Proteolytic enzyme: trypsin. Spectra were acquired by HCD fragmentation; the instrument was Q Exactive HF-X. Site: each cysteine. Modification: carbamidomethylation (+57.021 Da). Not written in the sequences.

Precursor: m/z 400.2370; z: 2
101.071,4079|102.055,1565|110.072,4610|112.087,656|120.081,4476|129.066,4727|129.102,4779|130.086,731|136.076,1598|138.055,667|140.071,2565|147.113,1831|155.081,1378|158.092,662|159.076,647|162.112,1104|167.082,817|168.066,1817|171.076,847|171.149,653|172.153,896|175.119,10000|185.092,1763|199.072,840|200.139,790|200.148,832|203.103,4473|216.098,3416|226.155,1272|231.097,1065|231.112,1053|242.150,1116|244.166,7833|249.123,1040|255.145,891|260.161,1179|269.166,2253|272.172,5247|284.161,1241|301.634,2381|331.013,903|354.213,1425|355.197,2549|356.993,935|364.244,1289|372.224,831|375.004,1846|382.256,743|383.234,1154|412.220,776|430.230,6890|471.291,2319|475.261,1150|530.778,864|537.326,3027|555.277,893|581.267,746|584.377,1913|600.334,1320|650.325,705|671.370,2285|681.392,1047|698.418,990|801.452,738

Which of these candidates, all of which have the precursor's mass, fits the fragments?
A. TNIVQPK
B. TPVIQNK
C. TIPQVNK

TNIVQPK (A).

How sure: 0.99
Peak annotations: immonium Q at 101.071; y1-H2O at 129.102; y1-NH3 at 130.086; y1 at 147.113; b2-NH3 at 199.072; b2 at 216.098; y2-H2O at 226.155; y2 at 244.166; y3-H2O at 354.213; y3-NH3 at 355.197; y3 at 372.224; y4 at 471.291; y5 at 584.377; y6-NH3 at 681.392; y6 at 698.418